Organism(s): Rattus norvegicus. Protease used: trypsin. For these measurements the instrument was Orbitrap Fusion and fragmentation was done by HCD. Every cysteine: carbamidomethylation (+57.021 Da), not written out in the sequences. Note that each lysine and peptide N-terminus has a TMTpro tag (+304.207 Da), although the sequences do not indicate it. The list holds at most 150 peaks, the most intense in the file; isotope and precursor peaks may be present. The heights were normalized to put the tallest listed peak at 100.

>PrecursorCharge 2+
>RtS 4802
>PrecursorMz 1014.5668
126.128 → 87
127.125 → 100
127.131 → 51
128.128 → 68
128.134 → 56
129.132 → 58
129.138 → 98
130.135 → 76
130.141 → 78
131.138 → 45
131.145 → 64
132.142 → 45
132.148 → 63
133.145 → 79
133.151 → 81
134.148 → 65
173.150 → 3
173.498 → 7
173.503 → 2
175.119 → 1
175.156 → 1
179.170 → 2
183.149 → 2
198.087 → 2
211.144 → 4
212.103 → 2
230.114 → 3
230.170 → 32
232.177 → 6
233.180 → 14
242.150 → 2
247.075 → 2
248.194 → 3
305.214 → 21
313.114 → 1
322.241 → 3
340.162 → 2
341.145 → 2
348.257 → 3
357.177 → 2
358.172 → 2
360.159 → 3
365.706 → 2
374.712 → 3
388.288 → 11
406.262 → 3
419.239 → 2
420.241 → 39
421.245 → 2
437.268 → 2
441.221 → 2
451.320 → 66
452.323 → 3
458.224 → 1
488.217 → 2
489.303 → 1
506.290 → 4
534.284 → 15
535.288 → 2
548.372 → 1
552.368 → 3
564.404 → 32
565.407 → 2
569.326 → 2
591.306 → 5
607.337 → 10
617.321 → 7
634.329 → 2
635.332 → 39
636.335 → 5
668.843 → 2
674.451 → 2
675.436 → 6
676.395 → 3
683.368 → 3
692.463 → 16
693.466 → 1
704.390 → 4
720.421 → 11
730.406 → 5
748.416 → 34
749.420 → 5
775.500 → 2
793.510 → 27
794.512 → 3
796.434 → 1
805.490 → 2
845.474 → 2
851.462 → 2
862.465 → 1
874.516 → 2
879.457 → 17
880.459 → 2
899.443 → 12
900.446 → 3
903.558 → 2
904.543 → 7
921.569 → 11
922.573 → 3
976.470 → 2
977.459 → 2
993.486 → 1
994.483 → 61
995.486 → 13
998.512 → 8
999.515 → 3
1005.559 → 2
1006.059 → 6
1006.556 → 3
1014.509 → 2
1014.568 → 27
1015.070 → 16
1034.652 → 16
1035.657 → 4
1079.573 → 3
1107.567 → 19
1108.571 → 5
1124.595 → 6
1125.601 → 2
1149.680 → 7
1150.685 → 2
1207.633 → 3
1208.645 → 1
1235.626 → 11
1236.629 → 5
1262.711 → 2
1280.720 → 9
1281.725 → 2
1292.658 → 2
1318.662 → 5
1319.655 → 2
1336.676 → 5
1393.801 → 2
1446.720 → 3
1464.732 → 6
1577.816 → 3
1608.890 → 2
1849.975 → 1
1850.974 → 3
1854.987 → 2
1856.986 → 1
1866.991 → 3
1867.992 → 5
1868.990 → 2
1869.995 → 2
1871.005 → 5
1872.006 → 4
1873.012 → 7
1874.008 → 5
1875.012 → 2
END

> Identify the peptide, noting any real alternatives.
DNTIMDLQTQLK
Certainty: firm, 99%
Other possibilities: none found

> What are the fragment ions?
y1 451.320 | y2 564.404 | y3 692.463 | y4 793.510 | y5 921.569 | y6 1034.652 | y7 1149.680 | y8 1280.720 | y9 1393.801 | y11 1608.890 | b1 420.241 | b2 534.284 | b3 635.332 | b4 748.416 | b5 879.457 | b6 994.483 | b7 1107.567 | b8 1235.626 | b9 1336.676 | b10 1464.732 | b11 1577.816 | y3-H2O 674.451 | y3-NH3 675.436 | y4-H2O 775.500 | y5-H2O 903.558 | y5-NH3 904.543 | y8-H2O 1262.711 | y11-NH3++ 796.434 | b3-H2O 617.321 | b4-H2O 730.406 | b6-H2O 976.470 | b6-NH3 977.459 | b9-H2O 1318.662 | b10-H2O 1446.720 | a2 506.290 | a3 607.337 | a4 720.421 | a5 851.462 | a7 1079.573 | a8 1207.633 | prec-H2O++ 1005.559 | prec-NH3++ 1006.059 | prec++ 1014.568 | int. QT-H2O 212.103 | int. QT 230.114 | int. LQ 242.150 | int. MD 247.075 | int. QTQ-H2O 340.162 | int. DLQ 357.177 | int. QTQ 358.172 | int. IMD 360.159 | int. DLQT 458.224 | int. MDLQ 488.217 | whole tag 305.214 | reporter ion 126.128 | reporter ion 127.125 | reporter ion 127.131 | reporter ion 128.128 | reporter ion 128.134 | reporter ion 129.132 | reporter ion 129.138 | reporter ion 130.135 | reporter ion 130.141 | reporter ion 131.138 | reporter ion 131.145 | reporter ion 132.142 | reporter ion 132.148 | reporter ion 133.145 | reporter ion 133.151 | reporter ion 134.148 | b1 isotope 421.245 | y1 isotope 452.323 | b2 isotope 535.288 | y2 isotope 565.407 | b3 isotope 636.335 | y3 isotope 693.466 | b4 isotope 749.420 | y4 isotope 794.512 | b5 isotope 880.459 | y5 isotope 922.573 | b6 isotope 995.486 | prec-NH3++ isotope 1006.556 | prec++ isotope 1015.070 | y6 isotope 1035.657 | b7 isotope 1108.571 | y7 isotope 1150.685 | a8 isotope 1208.645 | b8 isotope 1236.629 | y8 isotope 1281.725 | b9-H2O isotope 1319.655

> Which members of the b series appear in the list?
b1, b2, b3, b4, b5, b6, b7, b8, b9, b10 and b11.

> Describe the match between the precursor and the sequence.
Theoretical m/z = 1014.5682, thus error = -1.4 ppm.